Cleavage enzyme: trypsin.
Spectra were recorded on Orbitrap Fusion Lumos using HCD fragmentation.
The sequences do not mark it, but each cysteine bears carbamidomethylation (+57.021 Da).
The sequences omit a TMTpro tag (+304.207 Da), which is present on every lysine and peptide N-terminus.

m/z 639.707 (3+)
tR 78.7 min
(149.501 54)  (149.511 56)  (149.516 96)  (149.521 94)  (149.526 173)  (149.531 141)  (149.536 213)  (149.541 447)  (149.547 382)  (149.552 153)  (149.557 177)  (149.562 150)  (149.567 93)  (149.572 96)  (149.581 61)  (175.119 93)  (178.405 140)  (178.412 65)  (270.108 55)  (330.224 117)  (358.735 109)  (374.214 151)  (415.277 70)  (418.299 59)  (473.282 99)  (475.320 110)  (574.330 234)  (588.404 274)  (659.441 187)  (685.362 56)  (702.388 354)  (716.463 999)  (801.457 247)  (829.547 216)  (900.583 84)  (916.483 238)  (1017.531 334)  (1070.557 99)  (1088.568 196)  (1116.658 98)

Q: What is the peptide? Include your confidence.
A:
1. IGLAGLATDVQTVAQR - 99%

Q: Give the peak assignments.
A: 175.119 y1; 374.214 y3; 418.299 b1; 473.282 y4; 475.320 b2; 574.330 y5; 588.404 b3; 659.441 b4; 685.362 y6-17; 702.388 y6; 716.463 b5; 801.457 y7; 829.547 b6; 900.583 b7; 916.483 y8; 1017.531 y9; 1070.557 y10-18; 1088.568 y10; 1116.658 b9

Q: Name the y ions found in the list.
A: y1, y3, y4, y5, y6, y7, y8, y9 and y10.